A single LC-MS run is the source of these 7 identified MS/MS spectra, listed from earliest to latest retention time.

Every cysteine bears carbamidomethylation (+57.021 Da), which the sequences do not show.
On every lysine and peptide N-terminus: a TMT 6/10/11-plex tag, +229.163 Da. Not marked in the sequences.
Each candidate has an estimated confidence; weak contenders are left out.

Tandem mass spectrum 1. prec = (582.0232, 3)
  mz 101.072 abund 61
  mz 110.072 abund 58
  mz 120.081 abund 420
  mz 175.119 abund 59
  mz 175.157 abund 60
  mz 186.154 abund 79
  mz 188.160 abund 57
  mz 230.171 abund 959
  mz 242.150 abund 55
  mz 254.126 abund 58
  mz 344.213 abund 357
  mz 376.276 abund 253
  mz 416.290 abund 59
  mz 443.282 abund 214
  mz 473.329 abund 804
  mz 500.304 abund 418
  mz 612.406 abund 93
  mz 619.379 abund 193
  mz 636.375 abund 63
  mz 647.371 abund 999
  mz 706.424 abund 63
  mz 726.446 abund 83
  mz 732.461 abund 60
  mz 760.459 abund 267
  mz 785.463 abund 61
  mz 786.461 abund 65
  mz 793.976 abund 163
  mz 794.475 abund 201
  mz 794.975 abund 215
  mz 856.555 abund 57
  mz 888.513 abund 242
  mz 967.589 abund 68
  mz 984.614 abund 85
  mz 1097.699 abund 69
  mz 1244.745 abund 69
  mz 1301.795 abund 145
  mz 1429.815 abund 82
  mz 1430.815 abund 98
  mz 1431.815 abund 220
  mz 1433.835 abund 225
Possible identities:
* NVGFIQLNRPK, probability 99%
Elemental formula: C74[13C]8H136N20[15N]2O19 | Precursor mass error: -4.8 ppm | Bond coverage: 8 of 10
Fragment matches:
647.371	b4
230.171	whole tag
473.329	y2
120.081	imm(F)
500.304	b3
344.213	b1
760.459	b5
376.276	y1
888.513	b6
443.282	b2
619.379	a4
1301.795	y9
612.406	y3-NH3
984.614	y6
726.446	y4-NH3
1097.699	y7
967.589	y6-NH3
636.375	b9++
101.072	imm(Q)
732.461	a5
856.555	y5
242.150	int(IQ)

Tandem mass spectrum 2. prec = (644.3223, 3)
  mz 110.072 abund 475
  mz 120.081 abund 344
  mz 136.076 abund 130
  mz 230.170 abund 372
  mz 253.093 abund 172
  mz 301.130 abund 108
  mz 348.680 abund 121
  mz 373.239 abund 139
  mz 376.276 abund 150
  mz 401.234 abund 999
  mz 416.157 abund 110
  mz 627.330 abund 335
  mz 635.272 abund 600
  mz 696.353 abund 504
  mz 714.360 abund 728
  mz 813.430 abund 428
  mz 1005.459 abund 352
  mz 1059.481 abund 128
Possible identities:
* GNPESVIAAIDHYCR, probability 90%
Elemental formula: C80[13C]4H132N23[15N]O26S | Precursor mass error: -6.2 ppm | Bond coverage: 6 of 14
Fragment matches:
401.234	b2
714.360	b5
635.272	y4
696.353	b5-H2O
110.072	imm(H)
813.430	b6
230.170	whole tag
1005.459	y8
627.330	b4
253.093	int(DH)
373.239	a2
136.076	imm(Y)
416.157	int(DHY)
301.130	int(HY)

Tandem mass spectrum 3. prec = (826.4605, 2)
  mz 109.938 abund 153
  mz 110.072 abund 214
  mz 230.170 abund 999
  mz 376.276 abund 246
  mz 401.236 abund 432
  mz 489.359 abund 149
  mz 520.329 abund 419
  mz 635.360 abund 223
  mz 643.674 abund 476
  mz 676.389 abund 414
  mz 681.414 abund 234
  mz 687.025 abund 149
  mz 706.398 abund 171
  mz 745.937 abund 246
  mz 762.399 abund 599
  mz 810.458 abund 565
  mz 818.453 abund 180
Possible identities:
* GNVFDWNTIK, probability 90%
Elemental formula: C71[13C]8H120N16[15N]2O20 | Precursor mass error: -4.3 ppm | Bond coverage: 4 of 9
Fragment matches:
230.170	whole tag
762.399	b5
401.236	b2
376.276	y1
489.359	y2

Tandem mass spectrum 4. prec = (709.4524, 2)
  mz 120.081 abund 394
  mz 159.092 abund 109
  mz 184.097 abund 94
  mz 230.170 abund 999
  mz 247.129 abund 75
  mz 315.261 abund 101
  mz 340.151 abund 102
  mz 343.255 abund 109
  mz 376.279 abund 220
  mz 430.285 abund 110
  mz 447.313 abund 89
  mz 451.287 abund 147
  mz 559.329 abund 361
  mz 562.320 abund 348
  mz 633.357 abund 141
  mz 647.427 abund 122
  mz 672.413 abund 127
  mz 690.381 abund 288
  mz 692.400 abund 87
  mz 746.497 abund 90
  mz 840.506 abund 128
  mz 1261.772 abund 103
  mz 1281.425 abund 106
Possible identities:
* LSEIVSLAK, probability 99%
Elemental formula: C59[13C]8H118N12[15N]2O18 | Precursor mass error: -3.9 ppm | Bond coverage: 7 of 8
Fragment matches:
230.170	whole tag
559.329	b3
376.279	y1
840.506	b6-H2O
672.413	b4
647.427	y4
430.285	b2
343.255	b1
315.261	a1
746.497	y5
447.313	y2

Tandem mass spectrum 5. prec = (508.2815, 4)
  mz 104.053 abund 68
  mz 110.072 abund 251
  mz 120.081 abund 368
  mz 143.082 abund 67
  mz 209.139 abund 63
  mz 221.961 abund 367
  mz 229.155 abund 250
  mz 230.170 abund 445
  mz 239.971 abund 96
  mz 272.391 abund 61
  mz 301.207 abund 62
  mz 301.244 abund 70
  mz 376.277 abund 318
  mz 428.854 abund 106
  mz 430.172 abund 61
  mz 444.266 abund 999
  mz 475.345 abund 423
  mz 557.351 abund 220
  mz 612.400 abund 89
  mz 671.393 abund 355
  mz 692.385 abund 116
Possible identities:
* VDINPASMFDVHVK, probability 90%
Elemental formula: C86[13C]8H150N20[15N]2O25S | Precursor mass error: -5.1 ppm | Bond coverage: 6 of 13
Fragment matches:
444.266	b2
230.170	whole tag
475.345	y2
120.081	imm(F)
671.393	b4
376.277	y1
110.072	imm(H)
557.351	b3
612.400	y3
301.244	a1
104.053	imm(M)

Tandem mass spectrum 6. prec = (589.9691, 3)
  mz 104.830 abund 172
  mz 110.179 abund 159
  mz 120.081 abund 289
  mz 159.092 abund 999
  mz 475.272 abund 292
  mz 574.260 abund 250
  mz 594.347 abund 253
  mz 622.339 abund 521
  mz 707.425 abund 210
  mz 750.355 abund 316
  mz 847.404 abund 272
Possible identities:
* TGSFLWPGFGENAR, probability 90%
Elemental formula: C79[13C]4H119N20[15N]O22 | Precursor mass error: -5.0 ppm | Bond coverage: 4 of 13
Fragment matches:
159.092	imm(W)
622.339	b4
750.355	y7
475.272	b3
120.081	imm(F)
847.404	y8
594.347	a4

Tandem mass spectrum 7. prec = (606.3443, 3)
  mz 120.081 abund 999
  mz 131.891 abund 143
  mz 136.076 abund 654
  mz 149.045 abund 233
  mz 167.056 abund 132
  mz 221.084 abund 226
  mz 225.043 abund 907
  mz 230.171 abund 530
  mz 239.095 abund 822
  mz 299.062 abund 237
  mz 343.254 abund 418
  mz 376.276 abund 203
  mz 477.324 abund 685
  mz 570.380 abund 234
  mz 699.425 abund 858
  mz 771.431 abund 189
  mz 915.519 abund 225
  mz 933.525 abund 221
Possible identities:
* LINEFSIYMTK, probability 99%
Elemental formula: C79[13C]8H139N15[15N]2O22S | Precursor mass error: -5.5 ppm | Bond coverage: 7 of 10
Fragment matches:
120.081	imm(F)
699.425	b4
477.324	y2
136.076	imm(Y)
230.171	whole tag
343.254	b1
570.380	b3
915.519	b6-H2O
933.525	b6
376.276	y1
771.431	y4

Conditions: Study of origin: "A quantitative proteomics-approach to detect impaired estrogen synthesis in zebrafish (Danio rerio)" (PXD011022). Organism of origin: Danio rerio. Zebrafish were exposed for 21 days to the aromatase inhibitor fadrozole at 0, 0.1, 1 and 10 µg/L in a fish short-term reproduction assay to link aromatase inhibition with reproductive effects. Liver and gonad proteomes of each sex were quantified by TMT-6plex, with the dose groups and replicates pooled into one multiplexed run per tissue. Recorded for this sample: material: liver; time: 21 days exposure. The protease here was trypsin. Note that the instrument was Q Exactive.